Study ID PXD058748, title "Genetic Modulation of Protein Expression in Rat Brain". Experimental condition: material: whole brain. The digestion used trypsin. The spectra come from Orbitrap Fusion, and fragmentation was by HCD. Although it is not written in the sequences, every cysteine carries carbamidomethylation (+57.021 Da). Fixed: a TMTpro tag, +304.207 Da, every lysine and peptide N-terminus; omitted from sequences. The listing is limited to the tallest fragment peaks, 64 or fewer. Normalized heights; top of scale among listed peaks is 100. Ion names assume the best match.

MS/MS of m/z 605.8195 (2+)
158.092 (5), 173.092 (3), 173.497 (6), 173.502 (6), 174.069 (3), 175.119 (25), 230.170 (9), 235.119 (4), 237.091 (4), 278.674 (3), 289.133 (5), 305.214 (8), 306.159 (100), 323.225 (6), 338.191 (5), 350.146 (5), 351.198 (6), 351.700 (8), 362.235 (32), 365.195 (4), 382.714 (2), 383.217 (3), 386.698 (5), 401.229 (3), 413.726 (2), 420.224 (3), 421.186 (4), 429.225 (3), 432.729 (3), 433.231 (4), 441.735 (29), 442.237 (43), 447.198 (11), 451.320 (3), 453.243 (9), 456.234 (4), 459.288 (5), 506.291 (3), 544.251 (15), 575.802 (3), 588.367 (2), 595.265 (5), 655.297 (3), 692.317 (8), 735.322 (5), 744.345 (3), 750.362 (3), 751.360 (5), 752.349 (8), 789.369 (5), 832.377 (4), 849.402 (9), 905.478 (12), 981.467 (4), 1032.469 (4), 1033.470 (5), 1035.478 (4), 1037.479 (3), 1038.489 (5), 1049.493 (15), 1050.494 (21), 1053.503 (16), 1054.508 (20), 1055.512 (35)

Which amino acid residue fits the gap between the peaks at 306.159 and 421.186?
Observed 115.027, residue mass 115.027, matched to aspartate (D).

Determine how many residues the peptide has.
Residues: 8.

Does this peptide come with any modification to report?
No modification to report.

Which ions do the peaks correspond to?
y1 +R = 175.119 | y2 +M = 306.159 | y3 +D = 421.186 | y5 +PH = 655.297 | y6 +P = 752.349 | y7 +P = 849.402 | b1 +G = 362.235 | b2 +P = 459.288 | b6 = 905.478 | b6++ = 453.243 | y1-NH3 = 158.092 | y2-NH3 = 289.133 | y6-NH3 = 735.322 | y7-NH3 = 832.377 | internal-PHD = 350.146 | internal-PPPH = 429.225 | internal-PPHD = 447.198 | internal-PPPHD = 544.251 | intact tag = 305.214

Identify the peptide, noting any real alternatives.
  GPPPHDMR: secure

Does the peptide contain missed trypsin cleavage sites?
It has none.

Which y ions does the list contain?
y1, y2, y3, y5, y6 and y7.